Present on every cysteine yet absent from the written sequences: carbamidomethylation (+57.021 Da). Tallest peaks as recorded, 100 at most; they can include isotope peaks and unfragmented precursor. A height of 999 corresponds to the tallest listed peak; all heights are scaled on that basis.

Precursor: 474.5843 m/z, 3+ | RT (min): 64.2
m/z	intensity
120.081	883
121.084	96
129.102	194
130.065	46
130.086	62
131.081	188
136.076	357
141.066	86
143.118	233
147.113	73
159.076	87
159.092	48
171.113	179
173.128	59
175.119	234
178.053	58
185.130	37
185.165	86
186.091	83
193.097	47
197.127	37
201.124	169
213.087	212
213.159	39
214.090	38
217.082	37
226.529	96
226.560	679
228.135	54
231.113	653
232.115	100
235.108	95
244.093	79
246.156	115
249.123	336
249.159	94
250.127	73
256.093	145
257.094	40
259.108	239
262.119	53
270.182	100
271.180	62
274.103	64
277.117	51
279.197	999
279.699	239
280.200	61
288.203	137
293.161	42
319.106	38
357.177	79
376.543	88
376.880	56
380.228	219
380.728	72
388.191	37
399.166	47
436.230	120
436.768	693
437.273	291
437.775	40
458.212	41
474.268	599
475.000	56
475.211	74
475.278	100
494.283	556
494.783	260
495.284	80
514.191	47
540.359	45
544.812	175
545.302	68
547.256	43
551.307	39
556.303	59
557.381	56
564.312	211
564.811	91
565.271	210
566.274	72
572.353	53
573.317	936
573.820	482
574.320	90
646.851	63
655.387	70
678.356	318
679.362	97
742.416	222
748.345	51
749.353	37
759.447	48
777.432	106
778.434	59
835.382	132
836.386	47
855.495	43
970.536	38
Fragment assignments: y4++ 279.20; y10++ 573.32; imm F 120.08; y7++ 436.77; y8++ 494.28; y10++ isotope 573.82; a2+ 249.12; y7++ isotope 437.27; y8++ isotope 494.78; y4++ isotope 279.70; b2-H2O+ 259.11; y1+ 175.12; y6-NH3+ 742.42; y6++ 380.23; y10-H2O++ 564.31; internal GT-CO 131.08; internal IS 201.12; internal GTD-H2O 256.09; y2+ 288.20; imm F isotope 121.08; y10-H2O++ isotope 564.81; y10++ 2nd isotope 574.32; internal GT 159.08; internal GT-H2O 141.07; y8++ 2nd isotope 495.28; a2+ isotope 250.13; y6++ isotope 380.73; y5-NH3+ 655.39; internal GTD 274.10; y11++ 646.85; y4++ 2nd isotope 280.20; internal IS-CO 173.13; b2+ 277.12; y6+ 759.45; y4-NH3+ 540.36; internal GTD-H2O isotope 257.09; y7++ 2nd isotope 437.78; y8-NH3+ 970.54; internal TD 217.08
Rank 1: EFGTDISDIRLR
Confidence in the match: high, 99%
Formula: C61H100N18O21
Share of listed intensity explained: 55%
Bond coverage: 8 of 11
Observed mass: 1420.731 Da
Order not shown by the fragments: G3-T4, S7-D8, I9-R10
Another precursor seems to contribute: GIVLEGFGR (2+, m/z 474.27): b2+ 171.11; b3+ 270.18; y4+ 436.23; y5+ 565.27; y6+ 678.36

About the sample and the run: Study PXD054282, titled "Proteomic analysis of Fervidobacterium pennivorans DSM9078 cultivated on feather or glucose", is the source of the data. Sample origin: Fervidobacterium pennivorans DSM 9078. Recorded for this sample: strain: DSM 9078; genome: CP003260. Proteolysis: trypsin. The measurements were made on Orbitrap Exploris 480.